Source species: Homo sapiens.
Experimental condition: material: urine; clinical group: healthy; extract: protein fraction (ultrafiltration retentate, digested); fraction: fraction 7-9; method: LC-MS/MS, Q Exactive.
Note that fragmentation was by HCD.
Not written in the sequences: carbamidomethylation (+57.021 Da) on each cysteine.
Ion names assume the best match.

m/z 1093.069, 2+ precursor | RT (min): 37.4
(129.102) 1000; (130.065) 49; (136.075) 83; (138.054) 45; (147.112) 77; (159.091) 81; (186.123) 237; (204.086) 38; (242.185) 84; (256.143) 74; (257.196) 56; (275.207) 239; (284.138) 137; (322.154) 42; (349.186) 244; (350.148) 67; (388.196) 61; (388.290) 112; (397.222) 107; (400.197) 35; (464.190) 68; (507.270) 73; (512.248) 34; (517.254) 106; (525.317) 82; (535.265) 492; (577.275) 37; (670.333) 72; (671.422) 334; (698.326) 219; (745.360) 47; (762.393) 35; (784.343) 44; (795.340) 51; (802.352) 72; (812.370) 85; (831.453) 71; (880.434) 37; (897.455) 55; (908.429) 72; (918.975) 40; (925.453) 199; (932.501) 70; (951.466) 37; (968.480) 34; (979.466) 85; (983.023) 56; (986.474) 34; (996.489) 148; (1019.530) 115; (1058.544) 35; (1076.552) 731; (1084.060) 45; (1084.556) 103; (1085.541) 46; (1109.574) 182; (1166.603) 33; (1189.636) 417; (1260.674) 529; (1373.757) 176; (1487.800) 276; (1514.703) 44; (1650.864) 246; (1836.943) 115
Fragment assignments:
m/z 147.112: y1 +K
m/z 275.207: y2 +K
m/z 388.290: y3 +L
m/z 671.422: y5 +PW
m/z 831.453: y6 +C
m/z 932.501: y7 +T
m/z 1019.530: y8 +S
m/z 1076.552: y9 +G
m/z 1189.636: y10 +I
m/z 1260.674: y11 +A
m/z 1373.757: y12 +L
m/z 1487.800: y13 +N
m/z 1650.864: y14 +Y
m/z 1836.943: y15 +W
m/z 918.975: y15^2+
m/z 983.023: y16^2+ +K
m/z 349.186: b3 +YGK
m/z 535.265: b4 +W
m/z 698.326: b5 +Y
m/z 812.370: b6 +N
m/z 925.453: b7 +L
m/z 996.489: b8 +A
m/z 1109.574: b9 +I
m/z 1166.603: b10 +G
m/z 1514.703: b13 +STC
m/z 129.102: y1-H2O
m/z 257.196: y2-H2O
m/z 1058.544: y9-H2O
m/z 517.254: b4-H2O
m/z 795.340: b6-NH3
m/z 908.429: b7-NH3
m/z 979.466: b8-NH3
m/z 507.270: a4
m/z 670.333: a5
m/z 897.455: a7
m/z 1084.060: prec-H2O^2+
m/z 1084.556: prec-NH3^2+
m/z 186.123: GK internal
m/z 242.185: LK internal
m/z 256.143: PW-CO internal
m/z 284.138: PW internal
m/z 322.154: WY-CO internal
m/z 350.148: WY internal
m/z 397.222: PWL internal
m/z 464.190: WYN internal
m/z 525.317: PWLK internal
m/z 577.275: WYNL internal
m/z 136.075: immonium Y
m/z 159.091: immonium W
Candidate sequences:
1) YGKWYNLAIGSTCPWLKK [confident]
Cleavages seen: 15 of 17
Organism: Homo sapiens
Precursor neutral mass: 2184.123 Da
Order not fixed by the main ion series: Y1-G2, P14-W15